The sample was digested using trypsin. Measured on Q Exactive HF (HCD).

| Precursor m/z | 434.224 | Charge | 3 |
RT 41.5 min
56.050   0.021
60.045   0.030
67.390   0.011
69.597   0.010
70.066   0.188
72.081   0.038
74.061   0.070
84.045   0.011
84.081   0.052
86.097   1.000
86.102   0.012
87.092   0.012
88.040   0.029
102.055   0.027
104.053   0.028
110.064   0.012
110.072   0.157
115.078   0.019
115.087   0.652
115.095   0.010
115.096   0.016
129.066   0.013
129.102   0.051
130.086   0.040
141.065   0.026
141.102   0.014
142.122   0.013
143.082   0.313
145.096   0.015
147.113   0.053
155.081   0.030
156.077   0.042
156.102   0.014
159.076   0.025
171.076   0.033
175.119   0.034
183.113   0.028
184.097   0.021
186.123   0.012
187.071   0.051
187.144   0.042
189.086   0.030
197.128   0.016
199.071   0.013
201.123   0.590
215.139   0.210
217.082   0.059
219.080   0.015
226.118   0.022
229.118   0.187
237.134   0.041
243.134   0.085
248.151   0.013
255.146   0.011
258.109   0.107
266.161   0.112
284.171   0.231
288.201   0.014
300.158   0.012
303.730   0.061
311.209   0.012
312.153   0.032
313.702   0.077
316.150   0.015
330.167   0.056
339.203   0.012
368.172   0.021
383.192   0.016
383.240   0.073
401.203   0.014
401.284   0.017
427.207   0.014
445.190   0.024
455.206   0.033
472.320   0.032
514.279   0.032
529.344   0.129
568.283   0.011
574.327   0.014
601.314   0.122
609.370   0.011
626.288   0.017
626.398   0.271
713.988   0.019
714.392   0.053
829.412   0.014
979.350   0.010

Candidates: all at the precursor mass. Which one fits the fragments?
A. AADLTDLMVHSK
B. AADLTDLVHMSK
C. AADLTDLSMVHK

AADLTDLSMVHK, labeled C.

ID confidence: very high
Fragment assignments:
mz,ion
147.113,y1 +K
74.061,y1^2
284.171,y2 +H
383.240,y3 +V
514.279,y4 +M
601.314,y5 +S
714.392,y6 +L
829.412,y7 +D
143.082,b2 +AA
258.109,b3 +D
129.102,y1-H2O
130.086,y1-NH3
266.161,y2-H2O
115.087,a2
159.076,int. AD-CO
183.113,int. LS-H2O
187.071,int. AD
187.144,int. LT-CO
189.086,int. TD-CO
197.128,int. LT-H2O
199.071,int. TD-H2O
201.123,int. LS
215.139,int. LT
217.082,int. TD
219.080,int. SM
229.118,int. DL
237.134,int. VH
300.158,int. ADL
312.153,int. DLT-H2O
316.150,int. DLS
330.167,int. DLT
368.172,int. MVH
401.203,int. ADLT
445.190,int. DLTD
455.206,int. SMVH
60.045,imm. S
72.081,imm. V
84.081,imm. K-NH3
86.097,imm. L/I
88.040,imm. D
104.053,imm. M
110.072,imm. H